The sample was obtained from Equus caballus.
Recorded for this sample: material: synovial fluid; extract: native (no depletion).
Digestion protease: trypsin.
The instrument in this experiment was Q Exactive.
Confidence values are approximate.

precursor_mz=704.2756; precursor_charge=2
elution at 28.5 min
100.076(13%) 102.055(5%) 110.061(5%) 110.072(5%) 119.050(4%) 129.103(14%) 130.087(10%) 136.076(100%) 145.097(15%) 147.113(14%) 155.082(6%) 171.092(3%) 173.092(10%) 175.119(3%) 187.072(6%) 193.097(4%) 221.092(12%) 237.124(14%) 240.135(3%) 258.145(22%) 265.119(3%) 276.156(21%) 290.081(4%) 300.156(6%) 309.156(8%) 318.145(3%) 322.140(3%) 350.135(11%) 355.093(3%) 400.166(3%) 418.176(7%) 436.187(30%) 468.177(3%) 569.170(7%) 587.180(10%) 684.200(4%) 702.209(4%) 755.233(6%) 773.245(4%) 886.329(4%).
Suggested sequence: ATYGELADC[+47.9847]C[+57.0215]EK
Est. probability: 90%
Calculated monoisotopic mass: 1406.5330 Da
Mass error: +2.6 ppm
Matched intensity: 87%
Bond coverage: 8 of 11
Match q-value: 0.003
Protein match: Albumin (ALB, P35747)
Residues: 106-117
Protein's organism: Equus caballus
Order taken from the database: A1-T2, Y3-E5
Ion assignments: y1 +K 147.113, y2 +E 276.156, y3 +C[+57.0215] 436.187, y4 +C[+47.9847] 587.180, y5 +D 702.209, y6 +A 773.245, y7 +L 886.329, b2 +AT 173.092, y1-H2O 129.103, y1-NH3 130.087, y2-H2O 258.145, y3-H2O 418.176, y4-H2O 569.170, y5-H2O 684.200, y6-H2O 755.233, b2-H2O 155.082, b3-H2O 318.145, a2 145.097, int(GE) 187.072, int(YG-CO) 193.097, int(YG) 221.092, int(TY-CO) 237.124, int(TY) 265.119, int(C[+57.0215]E) 290.081, int(GEL) 300.156, int(TYG) 322.140, int(YGE) 350.135, E immonium 102.055, Y immonium 136.076